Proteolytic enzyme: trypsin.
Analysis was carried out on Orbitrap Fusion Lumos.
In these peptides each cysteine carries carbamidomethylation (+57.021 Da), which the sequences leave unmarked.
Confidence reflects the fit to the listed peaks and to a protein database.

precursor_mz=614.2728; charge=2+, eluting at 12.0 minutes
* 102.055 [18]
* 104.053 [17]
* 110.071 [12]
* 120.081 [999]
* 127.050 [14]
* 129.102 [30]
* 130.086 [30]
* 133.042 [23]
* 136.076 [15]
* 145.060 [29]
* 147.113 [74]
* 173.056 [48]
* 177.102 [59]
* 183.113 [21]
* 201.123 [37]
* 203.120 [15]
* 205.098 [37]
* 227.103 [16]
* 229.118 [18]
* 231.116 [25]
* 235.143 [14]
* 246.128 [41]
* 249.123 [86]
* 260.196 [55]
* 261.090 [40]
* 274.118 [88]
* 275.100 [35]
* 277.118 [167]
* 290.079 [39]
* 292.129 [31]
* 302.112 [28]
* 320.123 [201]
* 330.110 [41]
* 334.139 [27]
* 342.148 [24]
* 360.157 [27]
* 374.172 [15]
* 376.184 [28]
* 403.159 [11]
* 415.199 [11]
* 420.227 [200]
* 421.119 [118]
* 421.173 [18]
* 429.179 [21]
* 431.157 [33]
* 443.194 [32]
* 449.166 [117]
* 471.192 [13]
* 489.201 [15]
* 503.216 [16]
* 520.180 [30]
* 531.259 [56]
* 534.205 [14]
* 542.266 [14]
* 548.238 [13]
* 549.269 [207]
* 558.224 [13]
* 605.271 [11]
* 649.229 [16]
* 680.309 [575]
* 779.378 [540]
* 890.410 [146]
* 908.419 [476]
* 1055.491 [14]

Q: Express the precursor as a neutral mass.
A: 1226.531 Da, found by subtracting 1.00728 from the m/z and multiplying the difference by 2.

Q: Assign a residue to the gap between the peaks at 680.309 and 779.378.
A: For a gap of 99.069, the match is valine (V), with residue mass 99.068.

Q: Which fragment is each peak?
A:
F immonium	120.081
y5+	680.309
y6+	779.378
y7+	908.419
y4+	549.269
b3+	320.123
y3+	420.227
internal FE	277.118
y7-H2O+	890.410
internal MEC	421.119
b4+	449.166
internal FE-CO	249.123
y1+	147.113
internal GF-CO	177.102
y4-H2O+	531.259
y2+	260.196
b2+	173.056
internal ME	261.090
internal EC	290.079
internal GF	205.098
internal EV-CO	201.123
b4-H2O+	431.157
a3+	292.129
y1-H2O+	129.102
y1-NH3+	130.086
a2+	145.060
internal FEV	376.184
b3-H2O+	302.112
internal GFE	334.139
internal EVM	360.157
internal VM	231.116
internal EVM-H2O	342.148
C(cam) immonium	133.042
internal EV	229.118
E immonium	102.055
a4+	421.173
M immonium	104.053
internal EVME	489.201
internal VM-CO	203.120
internal MECI	534.205
y8+	1055.491
b5+	548.238
parent-H2O++	605.271

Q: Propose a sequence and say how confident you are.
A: DGFEVMECIK
Chance of being right: 99%